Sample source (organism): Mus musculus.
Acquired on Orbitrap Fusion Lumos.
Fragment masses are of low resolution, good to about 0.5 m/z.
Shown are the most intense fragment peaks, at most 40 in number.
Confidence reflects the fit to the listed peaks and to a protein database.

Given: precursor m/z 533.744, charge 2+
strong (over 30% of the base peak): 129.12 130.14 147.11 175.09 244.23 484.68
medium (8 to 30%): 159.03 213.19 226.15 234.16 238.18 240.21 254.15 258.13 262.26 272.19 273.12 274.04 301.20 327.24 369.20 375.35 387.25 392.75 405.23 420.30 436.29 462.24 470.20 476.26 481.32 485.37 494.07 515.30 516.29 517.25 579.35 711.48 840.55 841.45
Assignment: KPTGPT[+79.9663]EEK (prob. 0.80); or KPT[+79.9663]GPTEEK (prob. 0.15)
Measured neutral mass: 1065.473 Da
Peaks accounted for, assuming the first: 129.12: y1-H2O | 484.68: parent-H3PO4++ | 147.11: y1 | 226.15: b2 | 481.32: b5 | 840.55: y8-H3PO4 | 405.23: y3 | 258.13: y2-H2O | 327.24: b3 | 387.25: y3-H2O or b7-H2O++